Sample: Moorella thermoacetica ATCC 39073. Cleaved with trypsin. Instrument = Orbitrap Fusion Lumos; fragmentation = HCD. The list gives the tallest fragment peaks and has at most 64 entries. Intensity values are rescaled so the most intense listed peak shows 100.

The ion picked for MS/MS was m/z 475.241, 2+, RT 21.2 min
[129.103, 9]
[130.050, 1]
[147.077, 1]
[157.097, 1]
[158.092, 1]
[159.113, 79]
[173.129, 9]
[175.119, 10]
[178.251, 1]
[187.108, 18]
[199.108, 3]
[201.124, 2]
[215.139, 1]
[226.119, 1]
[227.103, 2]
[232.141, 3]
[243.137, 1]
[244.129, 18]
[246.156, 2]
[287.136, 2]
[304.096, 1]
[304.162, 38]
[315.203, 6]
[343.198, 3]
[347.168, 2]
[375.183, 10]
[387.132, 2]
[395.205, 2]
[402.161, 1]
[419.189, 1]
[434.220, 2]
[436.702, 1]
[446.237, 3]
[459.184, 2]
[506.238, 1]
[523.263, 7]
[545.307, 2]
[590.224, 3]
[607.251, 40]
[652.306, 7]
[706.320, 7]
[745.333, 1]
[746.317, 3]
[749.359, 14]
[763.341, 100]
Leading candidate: SLPEQGYR (high, 90%)
Modified residues: none
Share of listed intensity explained: 15%
Bond coverage: 5 of 7
Observed mass: 948.467 Da
Fragment matches: y6+ 749.36; y6++ 375.18; y1+ 175.12; a2+ 173.13; y4+ 523.26; y5+ 652.31; y3+ 395.21; b2+ 201.12; y1-NH3+ 158.09; y4-NH3+ 506.24
Probably mixed in: SVGVMGDER [z=2] - b2+ 187.11; b3+ 244.13; y2+ 304.16; b4+ 343.20; y3+ 419.19; y5+ 607.25; y6+ 706.32; y7+ 763.34